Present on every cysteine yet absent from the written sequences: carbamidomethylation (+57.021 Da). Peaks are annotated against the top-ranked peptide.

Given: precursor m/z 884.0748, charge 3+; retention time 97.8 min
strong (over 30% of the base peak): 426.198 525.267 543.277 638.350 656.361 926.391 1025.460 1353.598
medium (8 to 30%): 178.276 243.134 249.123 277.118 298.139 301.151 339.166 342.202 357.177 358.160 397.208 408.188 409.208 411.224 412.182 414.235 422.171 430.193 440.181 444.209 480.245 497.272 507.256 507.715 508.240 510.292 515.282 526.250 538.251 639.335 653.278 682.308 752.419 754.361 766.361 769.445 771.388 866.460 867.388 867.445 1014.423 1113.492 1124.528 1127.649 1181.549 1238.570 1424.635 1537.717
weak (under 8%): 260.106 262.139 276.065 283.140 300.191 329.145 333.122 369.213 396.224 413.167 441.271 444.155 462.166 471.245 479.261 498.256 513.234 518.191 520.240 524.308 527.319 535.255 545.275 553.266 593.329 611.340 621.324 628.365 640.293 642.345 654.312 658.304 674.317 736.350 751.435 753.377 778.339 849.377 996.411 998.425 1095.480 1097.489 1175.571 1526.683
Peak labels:
525.267: a4
1025.460: y8
926.391: y7
1353.598: y12
1424.635: y13
653.278: y5
1238.570: y11
357.177: internal LEGG
1014.423: b9
1113.492: b10
766.361: y6
1181.549: y10
277.118: b2
440.181: b3
867.388: b8
249.123: a2
409.208: y3
422.171: b3-H2O
538.251: y4
1124.528: y9
682.308: b5
412.182: a3
1537.717: y14
358.160: internal IDE
513.234: y8^2+
849.377: b8-H2O
996.411: b9-H2O
518.191: internal CIDE
333.122: internal GGAM[Oxidation]
262.139: y2
535.255: b4-H2O
553.266: b4
1526.683: b15
520.240: y4-H2O
1095.480: b10-H2O
329.145: internal DGGV
778.339: b7-H2O
654.312: a5
Putative peptide: EFYLEGGAM[Oxidation]VLADGGVVCIDEFDK
Estimated confidence: confident
Other candidates: -
Error: +1.8 ppm
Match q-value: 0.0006
Protein match: Minichromosome maintenance protein 5 (MCM5, P29496)
Organism: Saccharomyces cerevisiae
Observed mass: 2649.203 Da

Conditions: Source species: Saccharomyces cerevisiae. Recorded for this sample: run type: fraction series; material: purified MCM2-7 double hexamer-Sld3/Sld7 protein complex; treatment: BS3 crosslinking; dose: 5 mM BS3; extract: tryptic peptides, size exclusion enriched crosslinked peptides; fraction: SEC fraction 8. Enzyme: trypsin. The measurements were made on Orbitrap Fusion Lumos.